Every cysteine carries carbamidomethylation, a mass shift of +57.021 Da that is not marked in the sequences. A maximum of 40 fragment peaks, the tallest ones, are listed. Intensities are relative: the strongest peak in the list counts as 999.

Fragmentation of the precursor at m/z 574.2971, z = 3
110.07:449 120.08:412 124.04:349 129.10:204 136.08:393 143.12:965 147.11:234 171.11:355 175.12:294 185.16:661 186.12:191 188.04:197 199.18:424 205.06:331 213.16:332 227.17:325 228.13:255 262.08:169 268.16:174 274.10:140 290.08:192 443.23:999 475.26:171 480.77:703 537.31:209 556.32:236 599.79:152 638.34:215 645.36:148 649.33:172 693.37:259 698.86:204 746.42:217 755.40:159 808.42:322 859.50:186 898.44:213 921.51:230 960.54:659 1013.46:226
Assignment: AVGM(ox)ASDIPGLHLPGGGR
Confidence: 99%
Molecular formula: C73H121N23O23S
Precursor mass error: -1.8 ppm
Share of listed intensity explained: 49%
Bonds covered: 9 of 17
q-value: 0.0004
Protein: Golgi-specific brefeldin A-resistance guanine nucleotide exchange factor 1 (GBF1, Q92538)
Position in protein: 635-652
Organism: Homo sapiens
Order taken from the database: A1-V2, M4-A5, S6-D7, P9-L11, P14-G17
Fragment assignments: [(175.12, "y1"), (443.23, "y5"), (556.32, "y6"), (693.37, "y7"), (960.54, "y10"), (480.77, "y10++"), (537.31, "y11++"), (638.34, "y13++"), (171.11, "b2"), (228.13, "b3"), (143.12, "a2"), (205.06, "GM(ox) internal"), (268.16, "IPG internal"), (274.10, "ASD internal"), (110.07, "imm H")]

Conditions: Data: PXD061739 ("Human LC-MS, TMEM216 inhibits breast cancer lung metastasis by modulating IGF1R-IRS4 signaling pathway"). Species: Homo sapiens. Recorded for this sample: strain: 293FT; material: cells; genotype: Flag-TMEM216 expression; treatment: Flag pull-down, bait TMEM216; extract: anti-Flag affinity eluate, SDS-PAGE gel band. Cleavage enzyme: trypsin. Instrument = Q Exactive; fragmentation = HCD.